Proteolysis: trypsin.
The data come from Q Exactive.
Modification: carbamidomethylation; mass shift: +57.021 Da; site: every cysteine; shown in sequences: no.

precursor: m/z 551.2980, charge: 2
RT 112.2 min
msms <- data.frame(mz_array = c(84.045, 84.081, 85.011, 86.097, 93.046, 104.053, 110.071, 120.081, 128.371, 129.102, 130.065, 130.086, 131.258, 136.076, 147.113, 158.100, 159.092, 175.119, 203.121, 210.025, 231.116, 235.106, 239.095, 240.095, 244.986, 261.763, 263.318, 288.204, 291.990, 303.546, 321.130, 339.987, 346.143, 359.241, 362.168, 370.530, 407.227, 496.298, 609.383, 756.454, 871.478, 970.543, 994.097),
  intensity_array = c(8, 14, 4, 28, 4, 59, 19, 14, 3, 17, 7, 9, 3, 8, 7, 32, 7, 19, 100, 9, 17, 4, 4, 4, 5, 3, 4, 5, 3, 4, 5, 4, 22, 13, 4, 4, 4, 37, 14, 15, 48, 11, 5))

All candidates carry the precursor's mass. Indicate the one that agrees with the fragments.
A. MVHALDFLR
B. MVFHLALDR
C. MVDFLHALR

C, peptide MVDFLHALR. Matches among the b and y ions: 5 for A, 4 for B and 10 for C.

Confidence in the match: 99%
Assigned peaks: 86.097 (imm(L/I)), 104.053 (imm(M)), 110.071 (imm(H)), 120.081 (imm(F)), 175.119 (y1), 203.121 (a2), 231.116 (b2), 288.204 (y2), 346.143 (b3), 359.241 (y3), 496.298 (y4), 609.383 (y5), 756.454 (y6), 871.478 (y7), 970.543 (y8)